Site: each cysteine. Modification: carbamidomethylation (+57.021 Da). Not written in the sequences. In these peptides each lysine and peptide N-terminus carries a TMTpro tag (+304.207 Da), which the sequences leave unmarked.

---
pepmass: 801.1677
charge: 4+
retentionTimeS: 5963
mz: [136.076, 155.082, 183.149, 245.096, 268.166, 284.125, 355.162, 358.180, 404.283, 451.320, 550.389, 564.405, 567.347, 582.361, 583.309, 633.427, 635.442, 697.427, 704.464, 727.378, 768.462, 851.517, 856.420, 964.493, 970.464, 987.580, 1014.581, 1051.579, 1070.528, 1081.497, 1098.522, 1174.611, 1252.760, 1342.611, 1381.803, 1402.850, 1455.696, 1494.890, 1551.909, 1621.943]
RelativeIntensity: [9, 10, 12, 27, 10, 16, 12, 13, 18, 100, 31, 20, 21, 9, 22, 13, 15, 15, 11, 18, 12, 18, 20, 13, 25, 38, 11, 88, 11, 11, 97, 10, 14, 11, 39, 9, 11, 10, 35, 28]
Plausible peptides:
  VYCENQPM(+15.99)LPIGLSDIPGEAM(+15.99)VK (99%)
Mods: oxidation on M8 and oxidation on M21 | Molecular formula: C128[13C]14H231N29[15N]4O43S3 | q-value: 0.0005 | Residues whose order the peaks leave open: P7-M8, P10-I16, P17-E19
Explained peaks:
136.08,immonium Y
155.08,internal-PG
245.10,internal-PM(+15.99)
268.17,internal-PIG
284.13,internal-PGE
355.16,internal-PGEA
358.18,internal-PM(+15.99)L
404.28,b1
451.32,y1
550.39,y2
567.35,b2
583.31,internal-PIGLSD
633.43,y3-CH4SO
697.43,y3
704.46,y4-CH4SO
727.38,b3
768.46,y4
856.42,b4
970.46,b5
987.58,y7-CH4SO
1051.58,y7
1070.53,a6
1081.50,b6-NH3
1098.52,b6
1342.61,b8
1455.70,b9

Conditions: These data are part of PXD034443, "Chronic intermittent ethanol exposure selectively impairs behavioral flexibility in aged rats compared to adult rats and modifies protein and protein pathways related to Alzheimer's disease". The material is from Rattus norvegicus. For digestion, trypsin was used. Note that the instrument was Q Exactive HF.